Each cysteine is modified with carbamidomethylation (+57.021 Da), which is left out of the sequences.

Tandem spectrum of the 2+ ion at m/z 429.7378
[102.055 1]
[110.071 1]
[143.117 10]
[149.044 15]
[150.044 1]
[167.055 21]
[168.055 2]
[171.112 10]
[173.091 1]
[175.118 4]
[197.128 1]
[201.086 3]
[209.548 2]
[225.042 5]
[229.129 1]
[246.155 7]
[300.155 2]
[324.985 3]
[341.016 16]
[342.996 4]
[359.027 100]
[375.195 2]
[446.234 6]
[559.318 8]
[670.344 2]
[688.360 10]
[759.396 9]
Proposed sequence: VAELAEAR, 99%
Mods: none
Elemental formula: C36H63N11O13
Mass error: +0.4 ppm
Cleavages seen: 7 of 7
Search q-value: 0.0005
Fragment ions:
- immonium E, 102.055
- a(2), 143.117
- b(2), 171.112
- y(1), 175.118
- y(2)-17, 229.129
- y(2), 246.155
- b(3), 300.155
- y(3), 375.195
- y(4), 446.234
- y(5), 559.318
- y(6)-18, 670.344
- y(6), 688.360
- y(7), 759.396

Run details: Digestion was done with trypsin. MS used: Q Exactive HF-X.